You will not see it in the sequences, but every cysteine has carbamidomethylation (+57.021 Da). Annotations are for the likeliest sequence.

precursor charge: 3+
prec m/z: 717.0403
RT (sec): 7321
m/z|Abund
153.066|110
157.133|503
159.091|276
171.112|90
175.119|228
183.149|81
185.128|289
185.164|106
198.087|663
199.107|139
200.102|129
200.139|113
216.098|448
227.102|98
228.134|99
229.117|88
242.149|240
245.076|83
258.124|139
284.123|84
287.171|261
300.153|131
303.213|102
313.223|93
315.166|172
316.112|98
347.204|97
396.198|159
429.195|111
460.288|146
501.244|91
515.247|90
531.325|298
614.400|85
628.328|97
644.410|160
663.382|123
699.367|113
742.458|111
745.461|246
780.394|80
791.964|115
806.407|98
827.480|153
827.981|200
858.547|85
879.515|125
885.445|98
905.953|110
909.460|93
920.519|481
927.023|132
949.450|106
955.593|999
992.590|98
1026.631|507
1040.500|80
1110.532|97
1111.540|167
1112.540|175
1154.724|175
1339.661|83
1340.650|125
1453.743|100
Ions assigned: {"157.133": "a2", "185.128": "b2", "242.149": "b3", "303.213": "y2", "780.394": "y6", "909.460": "b10-NH3", "1110.532": "y9"}
Candidates: {"AIGVAQSALDIAMQYAQDRK": "90%"}
Elemental formula: C92H153N27O30S | Calculated mass: 2148.0997 Da | Mass error: -0.3 ppm | Explained intensity: 12% | Bond coverage: 5 of 19 | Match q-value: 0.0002 | Species: Ruegeria pomeroyi | Order taken from the database: A1-I2, V4-I11, A12-Q14, Y15-D18, R19-K20

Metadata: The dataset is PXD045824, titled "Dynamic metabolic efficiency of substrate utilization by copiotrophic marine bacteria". The study's record names Alteromonas macleodii and Ruegeria pomeroyi DSS-3. Conditions of this sample: strain: DSS-3; material: cells; medium: glucose + acetate. The peptides result from digestion with trypsin. The spectra were recorded on Orbitrap Fusion.